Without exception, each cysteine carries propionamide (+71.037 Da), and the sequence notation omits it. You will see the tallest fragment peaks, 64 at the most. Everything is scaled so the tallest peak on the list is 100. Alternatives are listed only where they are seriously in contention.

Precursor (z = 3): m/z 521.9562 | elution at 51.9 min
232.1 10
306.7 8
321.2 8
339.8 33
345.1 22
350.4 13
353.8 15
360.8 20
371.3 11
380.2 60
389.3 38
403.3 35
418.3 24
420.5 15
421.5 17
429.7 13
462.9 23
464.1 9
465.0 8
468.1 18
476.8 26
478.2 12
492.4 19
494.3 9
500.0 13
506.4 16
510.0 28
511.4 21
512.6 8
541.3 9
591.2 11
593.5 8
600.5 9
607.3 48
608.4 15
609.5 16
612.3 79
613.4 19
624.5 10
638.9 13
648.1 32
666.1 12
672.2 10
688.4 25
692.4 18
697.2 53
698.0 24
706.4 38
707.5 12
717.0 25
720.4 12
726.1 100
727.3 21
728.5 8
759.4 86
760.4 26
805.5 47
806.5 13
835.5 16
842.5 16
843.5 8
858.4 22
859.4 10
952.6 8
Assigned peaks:
321.2 y3
612.3 y6
759.4 y7
380.2 y7++
858.4 y8
429.7 y8++
648.1 y12++
697.2 y13++
726.1 y14++
607.3 b6
706.4 b7
353.8 b7++
805.5 b8
403.3 b8++
952.6 b9
476.8 b9++
666.1 b13++
511.4 b10-H2O++
492.4 a5
688.4 b7-H2O or y13-H2O++
608.4 b6 isotope
613.4 y6 isotope
707.5 b7 isotope
760.4 y7 isotope
806.5 b8 isotope
859.4 y8 isotope
ID: LGVIHSVVFSGFSSK
P(correct): 99%
Monoisotopic mass: 1562.8457 Da | Error: +0.7 ppm | Matched intensity: 59% | Bond coverage: 9 of 14 | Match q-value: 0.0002 | Order not shown by the fragments: I4-S6, S10-F12, S14-K15

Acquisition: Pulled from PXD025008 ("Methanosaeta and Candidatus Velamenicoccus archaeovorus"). Conditions of this sample: run type: fraction series; organism: Methanosaeta and Candidatus Velamenicoccus archaeovorus (enrichment culture); material: cells; medium: methanogenic medium with limonene as carbon source; extract: 10 000 S pellet (10kS cells); fraction: gel slice 04. The digestion used trypsin. Precursors were fragmented using CID; instrument: LTQ Orbitrap Velos. MS2 resolution: low (0.5 m/z tolerance).